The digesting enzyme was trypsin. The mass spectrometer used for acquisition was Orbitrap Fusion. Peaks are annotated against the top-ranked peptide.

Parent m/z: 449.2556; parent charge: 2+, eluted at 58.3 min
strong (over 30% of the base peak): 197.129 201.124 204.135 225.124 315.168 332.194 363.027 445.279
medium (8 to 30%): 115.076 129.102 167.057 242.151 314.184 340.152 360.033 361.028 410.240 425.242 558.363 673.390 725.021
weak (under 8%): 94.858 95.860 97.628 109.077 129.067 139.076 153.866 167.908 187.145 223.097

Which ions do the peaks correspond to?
{"y1-H2O": 129.102, "a2": 197.129, "y2": 204.135, "b2": 225.124, "int. LQ": 242.151, "y3-H2O": 314.184, "y3-NH3": 315.168, "y3": 332.194, "b3": 340.152, "y4": 445.279, "y5": 558.363, "y6": 673.390}

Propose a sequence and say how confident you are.
[Gln->pyro-Glu]-QIDILQGK
How sure: high
Alternative assignments: n/a

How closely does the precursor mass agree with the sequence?
-0.1 ppm, based on a calculated m/z of 449.2556.

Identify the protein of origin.
MUR3 (MEDL_36283, A0A8S3SX75), residues 477 to 484; number of other genes with the same peptide: 1.